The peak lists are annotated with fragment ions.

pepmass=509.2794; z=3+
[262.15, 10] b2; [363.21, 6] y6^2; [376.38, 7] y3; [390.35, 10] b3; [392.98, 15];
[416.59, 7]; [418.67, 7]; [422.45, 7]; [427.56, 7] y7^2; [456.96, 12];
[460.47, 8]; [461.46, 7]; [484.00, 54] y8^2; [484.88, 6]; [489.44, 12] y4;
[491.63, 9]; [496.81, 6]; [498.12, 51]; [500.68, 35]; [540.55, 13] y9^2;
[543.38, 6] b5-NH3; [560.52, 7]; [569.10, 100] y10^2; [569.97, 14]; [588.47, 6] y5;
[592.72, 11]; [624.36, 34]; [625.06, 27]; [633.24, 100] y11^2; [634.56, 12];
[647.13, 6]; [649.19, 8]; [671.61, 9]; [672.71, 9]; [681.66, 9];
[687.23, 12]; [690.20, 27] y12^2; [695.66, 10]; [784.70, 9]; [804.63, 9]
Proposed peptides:
- FNQGLLQHVLSNR (high)
Monoisotopic mass: 1524.8161 Da | Matched intensity: 50% | Bond coverage: 10 of 12 | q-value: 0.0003 | Precursor neutral mass: 1524.816 Da | Residues the ladder does not order: S11-R13

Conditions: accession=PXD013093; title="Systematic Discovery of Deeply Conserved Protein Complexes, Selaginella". Organism: Selaginella moellendorffii. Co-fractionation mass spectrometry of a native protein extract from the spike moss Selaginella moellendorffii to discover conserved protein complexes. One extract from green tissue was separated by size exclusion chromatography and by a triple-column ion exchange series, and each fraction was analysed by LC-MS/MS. The sample: run type: fraction series; material: green tissue; extract: native protein extract, size exclusion chromatography; fraction: SEC fraction 30. Protease for the digest: trypsin. Recorded on Orbitrap Fusion Lumos. Fragment masses are of low resolution, good to about 0.5 m/z.